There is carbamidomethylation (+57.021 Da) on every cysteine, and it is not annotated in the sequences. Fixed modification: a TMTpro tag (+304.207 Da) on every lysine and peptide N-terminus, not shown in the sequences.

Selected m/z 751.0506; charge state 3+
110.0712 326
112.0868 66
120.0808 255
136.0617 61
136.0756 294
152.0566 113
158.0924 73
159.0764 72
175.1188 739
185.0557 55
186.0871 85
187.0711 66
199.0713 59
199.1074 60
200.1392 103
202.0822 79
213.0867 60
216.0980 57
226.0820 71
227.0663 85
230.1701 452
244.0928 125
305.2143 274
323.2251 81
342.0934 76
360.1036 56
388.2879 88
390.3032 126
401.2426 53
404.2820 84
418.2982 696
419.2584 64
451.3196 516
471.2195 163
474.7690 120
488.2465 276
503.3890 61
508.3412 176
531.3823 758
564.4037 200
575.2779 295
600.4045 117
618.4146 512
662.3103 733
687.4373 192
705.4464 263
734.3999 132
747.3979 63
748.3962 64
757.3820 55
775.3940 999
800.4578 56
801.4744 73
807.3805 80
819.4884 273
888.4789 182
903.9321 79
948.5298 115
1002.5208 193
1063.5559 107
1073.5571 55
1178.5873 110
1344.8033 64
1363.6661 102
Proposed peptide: LLSSNEDDANILSSPTDR (confidence 99%)
Chemical formula: C87[13C]7H156N24[15N]2O37 | Calculated monoisotopic mass: 2250.1300 Da | Precursor mass error: -0.0 ppm | Share of listed intensity explained: 69% | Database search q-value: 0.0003 | Protein match: Mediator of RNA polymerase II transcription subunit 24 (MED24, O75448) | Precursor neutral mass: 2250.130 Da | Order taken from the database: P15-D17
Interpreted peaks:
y1+: 175.1188
y4+: 488.2465
y5+: 575.2779
y6+: 662.3103
y7+: 775.3940
y8+: 888.4789
y9+: 1002.5208
y10+: 1073.5571
b1+: 418.2982
b2+: 531.3823
b3+: 618.4146
b4+: 705.4464
b5+: 819.4884
b6+: 948.5298
b7+: 1063.5559
b8+: 1178.5873
b10+: 1363.6661
y1-NH3+: 158.0924
y4-NH3+: 471.2195
y7-H2O+: 757.3820
b3-H2O+: 600.4045
b4-H2O+: 687.4373
b5-H2O+: 801.4744
a1+: 390.3032
a2+: 503.3890
internal DA-CO: 159.0764
internal AN: 186.0871
internal DA: 187.0711
internal PT: 199.1074
internal SN: 202.0822
internal NE-CO: 216.0980
internal NE-H2O: 226.0820
internal NE: 244.0928
internal EDD-H2O: 342.0934
internal EDD: 360.1036
internal ILSS: 401.2426
R-NH3 immonium: 112.0868
whole tag: 305.2143

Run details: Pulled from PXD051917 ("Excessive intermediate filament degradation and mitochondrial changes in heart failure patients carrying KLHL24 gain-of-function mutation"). The sample material stems from Homo sapiens. The peptides come from proteins digested with trypsin. Note that the data were acquired on Orbitrap Exploris 480 with HCD fragmentation.